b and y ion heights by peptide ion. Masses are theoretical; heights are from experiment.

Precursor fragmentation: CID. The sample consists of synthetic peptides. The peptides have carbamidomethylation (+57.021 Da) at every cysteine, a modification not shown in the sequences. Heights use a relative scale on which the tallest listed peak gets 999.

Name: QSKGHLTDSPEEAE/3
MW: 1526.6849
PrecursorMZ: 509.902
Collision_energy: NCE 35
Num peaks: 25
148.06 44 y1
201.11 16 b4 2+
219.10 87 y2
326.18 1 b6 2+
344.19 1 b3
348.14 16 y3
401.21 1 b4
434.22 3 b8 2+
477.18 1 y4
477.74 18 b9 2+
526.26 2 b10 2+
538.27 1 b5
564.25 1 y10 2+
574.24 5 y5
590.78 62 b11 2+
592.76 3 y11 2+
651.36 1 b6
655.30 333 b12 2+
661.27 1 y6
690.82 999 b13 2+
700.32 1 y13 2+
776.29 1 y7
867.43 2 b8
877.34 1 y8
954.46 1 b9

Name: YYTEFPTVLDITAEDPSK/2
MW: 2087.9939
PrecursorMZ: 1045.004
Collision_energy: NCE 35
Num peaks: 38
327.13 11 b2
331.20 26 y3
428.18 19 b3
446.22 33 y4
488.24 1 y9 2+
544.78 1 y10 2+
557.22 40 b4
575.27 24 y5
594.31 1 y11 2+
646.30 42 y6
693.36 39 y13 2+
704.29 92 b5
747.35 84 y7
766.90 71 y14 2+
801.35 16 b6
860.44 49 y8
881.94 60 y16 2+
902.39 9 b7
963.47 10 y17 2+
975.46 132 y9
1001.46 98 b8
1088.55 306 y10
1114.55 34 b9
1187.62 35 y11
1229.57 15 b10
1288.66 42 y12
1342.66 24 b11
1385.72 999 y13
1443.70 13 b12
1514.74 13 b13
1532.78 170 y14
1643.78 19 b14
1661.83 29 y15
1758.81 23 b15
1762.87 23 y16
1855.86 1 b16
1925.94 1 y17
1942.90 3 b17

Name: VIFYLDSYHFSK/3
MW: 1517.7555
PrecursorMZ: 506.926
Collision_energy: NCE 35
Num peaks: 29
147.11 1 y1
191.11 1 y3 2+
213.16 165 b2
234.14 3 y2
259.64 1 y4 2+
341.17 1 y5 2+
360.23 18 b3
381.21 4 y3
384.69 15 y6 2+
442.20 18 y7 2+
498.74 58 y8 2+
518.27 3 y4
523.29 5 b4
569.78 1 b9 2+
580.27 68 y9 2+
636.38 4 b5
643.32 1 b10 2+
653.81 999 y10 2+
681.34 2 y5
686.83 2 b11 2+
710.35 93 y11 2+
751.40 6 b6
768.37 5 y6
838.43 1 b7
883.39 9 y7
996.48 13 y8
1001.50 1 b8
1138.56 1 b9
1159.54 1 y9

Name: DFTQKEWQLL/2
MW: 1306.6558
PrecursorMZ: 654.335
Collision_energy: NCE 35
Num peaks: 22
245.19 109 y2
263.10 32 b2
364.15 27 b3
373.24 57 y3
375.18 2 b6 2+
468.22 6 b7 2+
472.76 4 y7 2+
492.21 29 b4
523.29 162 y8 2+
532.25 195 b8 2+
559.32 49 y4
588.79 999 b9 2+
596.82 15 y9 2+
620.30 47 b5
688.37 29 y5
749.35 69 b6
816.46 70 y6
935.43 150 b7
944.52 37 y7
1045.57 65 y8
1063.48 304 b8
1176.57 29 b9

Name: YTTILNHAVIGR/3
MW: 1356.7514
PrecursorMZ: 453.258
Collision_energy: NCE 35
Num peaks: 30
173.12 1 y3 2+
175.12 4 y1
232.14 7 y2
258.17 1 y5 2+
265.12 150 b2
326.70 14 y6 2+
345.22 36 y3
366.17 5 b3
383.72 56 y7 2+
422.22 6 b7 2+
440.26 157 y8 2+
444.29 54 y4
457.74 2 b8 2+
479.25 11 b4
496.80 147 y9 2+
507.27 13 b9 2+
515.33 23 y5
547.33 999 y10 2+
563.82 2 b10 2+
592.33 7 b11 2+
592.33 7 b5
597.85 145 y11 2+
652.39 4 y6
706.38 1 b6
766.43 3 y7
843.44 1 b7
879.52 3 y8
914.47 1 b8
992.60 1 y9
1013.54 1 b9

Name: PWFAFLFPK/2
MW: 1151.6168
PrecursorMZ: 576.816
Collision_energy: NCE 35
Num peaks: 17
244.17 92 y2
284.14 359 b2
326.20 3 y5 2+
391.23 124 y3
431.21 109 b3
435.25 18 y7 2+
502.24 62 b4
504.32 49 y4
528.29 24 y8 2+
649.31 48 b5
651.39 121 y5
722.42 264 y6
762.40 114 b6
869.49 999 y7
909.47 122 b7
1006.52 8 b8
1055.57 125 y8

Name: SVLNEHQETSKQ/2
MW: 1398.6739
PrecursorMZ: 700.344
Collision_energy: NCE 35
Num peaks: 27
275.17 99 y2
300.19 46 b3
360.68 3 y6 2+
362.20 115 y3
414.23 27 b4
429.21 45 y7 2+
463.25 206 y4
469.22 2 b8 2+
493.73 7 y8 2+
543.28 114 b5
550.75 228 y9 2+
563.26 15 b10 2+
592.29 174 y5
607.29 999 y10 2+
627.31 301 b11 2+
656.83 61 y11 2+
680.34 229 b6
720.35 136 y6
808.39 234 b7
857.41 395 y7
937.44 493 b8
986.45 162 y8
1038.49 427 b9
1100.50 225 y9
1125.52 385 b10
1213.58 118 y10
1253.61 419 b11

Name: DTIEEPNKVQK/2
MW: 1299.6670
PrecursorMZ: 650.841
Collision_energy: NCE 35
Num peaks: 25
217.08 26 b2
275.17 55 y2
330.17 32 b3
357.22 27 y6 2+
374.24 90 y3
421.74 39 y7 2+
459.21 104 b4
464.22 3 b8 2+
486.26 125 y8 2+
502.33 44 y4
513.76 10 b9 2+
542.80 423 y9 2+
577.79 23 b10 2+
588.25 109 b5
593.33 877 y10 2+
616.38 30 y5
685.30 4 b6
713.43 999 y6
799.35 17 b7
842.47 435 y7
927.44 39 b8
971.52 366 y8
1026.51 196 b9
1084.60 34 y9
1154.57 186 b10